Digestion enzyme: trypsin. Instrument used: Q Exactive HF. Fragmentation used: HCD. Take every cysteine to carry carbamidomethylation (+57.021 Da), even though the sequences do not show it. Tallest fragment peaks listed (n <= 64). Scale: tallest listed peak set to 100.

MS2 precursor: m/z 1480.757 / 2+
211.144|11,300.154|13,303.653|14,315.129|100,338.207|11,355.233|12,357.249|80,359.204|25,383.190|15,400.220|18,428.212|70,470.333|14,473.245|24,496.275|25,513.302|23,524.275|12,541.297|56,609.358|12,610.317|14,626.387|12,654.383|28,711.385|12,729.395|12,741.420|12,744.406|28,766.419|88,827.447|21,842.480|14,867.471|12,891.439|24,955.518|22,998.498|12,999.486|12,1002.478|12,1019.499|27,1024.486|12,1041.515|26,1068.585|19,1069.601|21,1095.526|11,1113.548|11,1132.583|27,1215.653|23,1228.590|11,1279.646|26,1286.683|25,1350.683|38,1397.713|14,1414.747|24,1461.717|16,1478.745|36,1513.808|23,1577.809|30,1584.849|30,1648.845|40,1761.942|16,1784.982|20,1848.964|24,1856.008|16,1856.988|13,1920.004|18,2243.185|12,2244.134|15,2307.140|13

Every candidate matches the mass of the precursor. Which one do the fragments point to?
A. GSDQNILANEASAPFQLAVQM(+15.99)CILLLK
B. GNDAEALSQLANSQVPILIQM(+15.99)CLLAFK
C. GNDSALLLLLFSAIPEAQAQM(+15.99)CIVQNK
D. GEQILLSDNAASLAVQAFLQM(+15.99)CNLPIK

D
Matched b and y ions stand at 0 for A, 1 for B, 0 for C and 20 for D.

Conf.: confident
Fragment annotation: y3 = 357.249, y4 = 470.333, y6 = 744.406, y7 = 891.439, y8 = 1019.499, y9 = 1132.583, y10 = 1279.646, y11 = 1350.683, y12 = 1478.745, y13 = 1577.809, y14 = 1648.845, y15 = 1761.942, y16 = 1848.964, y17 = 1920.004, y21 = 2307.140, b3 = 315.129, b4 = 428.212, b5 = 541.297, b6 = 654.383, b10 = 1041.515, y7-64 = 827.447, y8-17 = 1002.478, y9-64 = 1068.585, y10-64 = 1215.653, y11-64 = 1286.683, y12-64 = 1414.747, y12-17 = 1461.717, y13-64 = 1513.808, y14-64 = 1584.849, y17-64 = 1856.008, b5-17 = 524.275, b10-17 = 1024.486, b11-17 = 1095.526, a4 = 400.220, a5 = 513.302, a6 = 626.387, int(LP) = 211.144, int(QIL) = 355.233